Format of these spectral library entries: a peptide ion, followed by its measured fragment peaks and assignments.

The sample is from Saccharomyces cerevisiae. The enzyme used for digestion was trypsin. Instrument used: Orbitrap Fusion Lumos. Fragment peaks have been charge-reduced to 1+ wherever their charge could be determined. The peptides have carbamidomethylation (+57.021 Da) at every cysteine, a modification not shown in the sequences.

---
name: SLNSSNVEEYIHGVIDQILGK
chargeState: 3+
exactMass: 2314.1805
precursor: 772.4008
peak_list:
- [186.123, 223, "y2-H2O"]
- [187.071, 180]
- [187.144, 185]
- [201.123, 864, "b2"]
- [202.083, 407, "NS internal"]
- [204.134, 259, "y2"]
- [209.093, 348]
- [211.144, 171]
- [228.135, 192, "LN internal"]
- [240.136, 170]
- [317.219, 380, "y3"]
- [331.198, 884]
- [334.160, 161]
- [354.202, 302]
- [362.017, 202]
- [418.173, 505]
- [430.305, 198, "y4"]
- [436.183, 423]
- [540.814, 178]
- [558.363, 210, "y5"]
- [673.250, 171]
- [754.452, 173]
- [775.385, 286]
- [786.474, 164, "y7"]
- [807.435, 338, "y14(2+)"]
- [864.496, 278]
- [906.424, 194]
- [942.561, 1000, "y9"]
- [1005.560, 192]
- [1005.688, 200]
- [1058.034, 442, "y19(2+)"]
- [1058.543, 774, "y19(2+) 13C"]
- [1079.623, 957, "y10"]
- [1092.603, 250]
- [1106.824, 176]
- [1613.849, 401, "y14"]
- [1880.473, 197]
- [1913.998, 933, "y17"]
- [2001.030, 947, "y18"]
- [2098.042, 439, "y19-NH3"]
Confidence in the match: very high, 99%

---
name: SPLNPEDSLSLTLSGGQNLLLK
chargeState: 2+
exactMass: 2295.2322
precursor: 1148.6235
peak_list:
- [185.092, 167, "b2"]
- [211.144, 141, "PL internal"]
- [280.165, 269, "b3-H2O"]
- [298.177, 316, "b3"]
- [303.587, 133]
- [317.485, 147]
- [325.187, 312, "PLN internal"]
- [367.198, 234]
- [369.177, 126]
- [395.193, 201, "b4-NH3"]
- [412.220, 681, "b4"]
- [600.408, 149, "y5"]
- [671.547, 172]
- [753.339, 138, "b7"]
- [791.577, 160]
- [842.508, 447, "y8"]
- [928.424, 143]
- [929.543, 527, "y9"]
- [943.019, 371, "y18(2+)"]
- [1003.090, 208]
- [1003.224, 222]
- [1042.626, 233, "y10"]
- [1143.677, 744, "y11"]
- [1256.757, 494, "y12"]
- [1343.790, 798, "y13"]
- [1456.872, 254, "y14"]
- [1543.901, 348, "y15"]
- [1560.812, 157]
- [1658.938, 184, "y16"]
- [1885.030, 1000, "y18"]
- [1999.072, 191, "y19"]
Confidence in the match: very high, 99%